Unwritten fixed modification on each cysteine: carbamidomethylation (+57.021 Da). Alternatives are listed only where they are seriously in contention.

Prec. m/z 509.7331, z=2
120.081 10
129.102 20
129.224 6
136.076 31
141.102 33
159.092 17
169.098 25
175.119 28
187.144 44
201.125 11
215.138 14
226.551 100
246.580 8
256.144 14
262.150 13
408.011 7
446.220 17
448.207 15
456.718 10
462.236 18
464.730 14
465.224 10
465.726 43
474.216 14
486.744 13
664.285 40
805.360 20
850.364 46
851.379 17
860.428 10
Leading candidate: APWSDAESR, confident, 99%
Modifications: none | Molecular formula: C43H63N13O16 | Calculated mass: 1017.4516 Da | Matched intensity: 35% | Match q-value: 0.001 | Observed mass: 1017.452 Da | Order not shown by the fragments: S4-D5, A6-E7
Explained peaks: {"a2": 141.10, "imm. W": 159.09, "b2": 169.10, "y1": 175.12, "y2": 262.15, "y4": 462.24, "y8^2+": 474.22, "y6": 664.29, "y7": 850.36}

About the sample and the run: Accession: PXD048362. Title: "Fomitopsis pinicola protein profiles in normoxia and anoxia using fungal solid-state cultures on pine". Organism(s): Fomitopsis pinicola. Digestion of the proteins employed trypsin. The spectra were recorded on Orbitrap Exploris 480.